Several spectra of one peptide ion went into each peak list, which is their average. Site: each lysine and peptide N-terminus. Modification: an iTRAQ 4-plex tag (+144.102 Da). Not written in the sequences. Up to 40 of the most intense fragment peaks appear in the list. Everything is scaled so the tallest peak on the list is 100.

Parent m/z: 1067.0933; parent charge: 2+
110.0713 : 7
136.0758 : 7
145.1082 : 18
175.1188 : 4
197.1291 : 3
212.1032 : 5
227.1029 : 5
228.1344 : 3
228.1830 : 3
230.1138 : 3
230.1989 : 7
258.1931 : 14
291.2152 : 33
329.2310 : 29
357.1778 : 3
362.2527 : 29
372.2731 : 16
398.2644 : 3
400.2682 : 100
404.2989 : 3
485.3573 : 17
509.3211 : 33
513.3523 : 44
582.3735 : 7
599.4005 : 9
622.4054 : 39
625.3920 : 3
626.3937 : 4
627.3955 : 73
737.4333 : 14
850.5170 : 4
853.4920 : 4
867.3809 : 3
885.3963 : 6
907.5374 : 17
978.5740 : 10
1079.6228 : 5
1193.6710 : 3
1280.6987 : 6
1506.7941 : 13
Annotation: {"y1": 291.2152, "y2": 362.2527, "y3": 509.3211, "y4": 622.4054, "y5": 737.4333, "y6": 850.5170, "y7": 907.5374, "y8": 978.5740, "y9": 1079.6228, "y10": 1193.6710, "y11": 1280.6987, "y13": 1506.7941, "b1": 258.1931, "b2": 329.2310, "b3": 400.2682, "b4": 513.3523, "b5": 627.3955, "b7": 853.4920, "a1": 230.1989, "a3": 372.2731, "a4": 485.3573, "a5": 599.4005, "int NP": 212.1032, "int PE": 227.1029, "int LN": 228.1344, "int TAG": 230.1138, "int AGLD": 357.1778, "whole tag": 145.1082}
ID: LAALNPESNTAGLDIFAK
Reliability: secure
Molecular formula: C90[13C]6H157N23[15N]2O29; Bond coverage: 16 of 17

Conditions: The material is from Plasmodium falciparum. For these spectra the fragmentation method was HCD.